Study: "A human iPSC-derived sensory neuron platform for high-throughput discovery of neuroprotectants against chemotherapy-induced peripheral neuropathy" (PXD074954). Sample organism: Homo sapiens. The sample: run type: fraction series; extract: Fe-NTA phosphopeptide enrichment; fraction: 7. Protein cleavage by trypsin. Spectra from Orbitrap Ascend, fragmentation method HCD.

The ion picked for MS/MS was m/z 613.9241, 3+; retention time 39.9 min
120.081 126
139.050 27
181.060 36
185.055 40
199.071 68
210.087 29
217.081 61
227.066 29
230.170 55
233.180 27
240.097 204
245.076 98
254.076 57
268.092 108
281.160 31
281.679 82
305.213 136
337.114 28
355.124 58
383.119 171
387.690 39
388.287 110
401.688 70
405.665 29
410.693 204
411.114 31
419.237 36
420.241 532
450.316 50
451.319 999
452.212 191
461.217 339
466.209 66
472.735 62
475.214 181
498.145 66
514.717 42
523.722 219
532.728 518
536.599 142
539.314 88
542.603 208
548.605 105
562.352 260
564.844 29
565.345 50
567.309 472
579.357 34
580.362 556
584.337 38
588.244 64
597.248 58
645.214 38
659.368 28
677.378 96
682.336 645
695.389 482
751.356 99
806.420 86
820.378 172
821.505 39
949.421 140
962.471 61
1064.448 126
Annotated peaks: Imm-F 120.081, int. ED-CO 217.081, int. ED-H2O 227.066, int. ED 245.076, y2-H2O++ 281.679, whole tag 305.213, b1 420.241, y1 451.319, a2 539.314, y2-H2O 562.352, b2 567.309, y2 580.362, y7-H3PO4++ 588.244, y3-H2O 677.378, b3 682.336, y3 695.389, b4-H3PO4 751.356, y4-H2O 806.420
Hits:
#1 (+304.21)-DFDS(+79.97)S(+79.97)EDEK(+304.21) 0.99
Mods: a TMTpro tag on the N-terminus, phosphorylation on S4, phosphorylation on S5 and a TMTpro tag on K9; Matched intensity: 52%; Bonds covered: 6 of 8; Measured neutral mass: 1838.750 Da; Residues the ladder does not order: S4-E6